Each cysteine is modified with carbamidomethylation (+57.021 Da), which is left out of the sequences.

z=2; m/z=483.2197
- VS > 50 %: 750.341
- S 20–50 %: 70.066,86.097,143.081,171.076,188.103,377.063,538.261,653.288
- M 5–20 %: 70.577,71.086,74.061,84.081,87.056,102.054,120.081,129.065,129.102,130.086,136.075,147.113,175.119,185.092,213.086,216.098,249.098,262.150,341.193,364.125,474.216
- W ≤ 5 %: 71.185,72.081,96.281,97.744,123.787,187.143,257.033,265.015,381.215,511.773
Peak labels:
* 175.119 = y1
* 262.150 = y2
* 538.261 = y4
* 653.288 = y5
* 750.341 = y6
* 216.098 = b2
* 87.056 = a1
* 188.103 = a2
* 474.216 = p-H2O++
* 185.092 = PD-CO internal
* 213.086 = PD internal
* 70.066 = imm P
* 74.061 = imm T
* 102.054 = imm E
* 120.081 = imm F
ID: NTPDFESR
Conf.: 99%
Mods: none; Calculated monoisotopic mass: 964.4250 Da; Precursor error: -0.2 ppm; Bonds covered: 5 of 7; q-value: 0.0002; Order taken from the database: N1-T2, F5-E6

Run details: Sample organism: Flavobacterium johnsoniae. Sample details: strain: CJ1827 (streptomycin-resistant derivative of ATCC 17061); material: cell lysate; medium: Casitone Yeast Extract (CYE); extract: anti-GFP co-immunoprecipitation after DSSO cross-linking. Cleaved with trypsin. The experiment used Q Exactive Plus as its mass spectrometer. Where isotope peaks gave a fragment's charge, it was converted to its singly charged m/z.